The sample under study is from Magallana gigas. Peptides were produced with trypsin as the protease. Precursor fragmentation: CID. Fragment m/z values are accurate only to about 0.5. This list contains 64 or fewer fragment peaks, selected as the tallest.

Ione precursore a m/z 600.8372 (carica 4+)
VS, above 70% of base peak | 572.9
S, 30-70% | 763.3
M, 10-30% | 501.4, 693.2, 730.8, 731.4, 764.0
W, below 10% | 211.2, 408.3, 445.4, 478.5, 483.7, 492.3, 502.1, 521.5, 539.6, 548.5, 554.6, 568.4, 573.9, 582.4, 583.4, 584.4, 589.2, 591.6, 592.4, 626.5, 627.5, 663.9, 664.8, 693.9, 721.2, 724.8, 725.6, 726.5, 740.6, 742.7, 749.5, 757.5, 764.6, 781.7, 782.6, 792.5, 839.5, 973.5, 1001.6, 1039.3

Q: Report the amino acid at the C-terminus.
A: Lysine [K].

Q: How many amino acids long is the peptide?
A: 23 amino acid residues.

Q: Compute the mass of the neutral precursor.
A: M = (m/z − 1.00728) × 4 = 2399.320 Da.

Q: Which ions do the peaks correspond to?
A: {"y22^3+": 763.3, "y21^3+": 730.8, "y20^3+": 693.2, "y16^3+": 554.6, "y6": 592.4, "y15^2+": 781.7}

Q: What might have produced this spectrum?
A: IPLSLSEVLDDKKGIAEAISSSK
Probability correct: 99%
Runners-up: none

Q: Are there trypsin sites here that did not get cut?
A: 2, C-terminal to K12 and K13.

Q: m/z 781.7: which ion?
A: You are looking at y15^2+ at m/z 781.7, which corresponds to the last 15 residues (LDDKKGIAEAISSSK), charge 2+.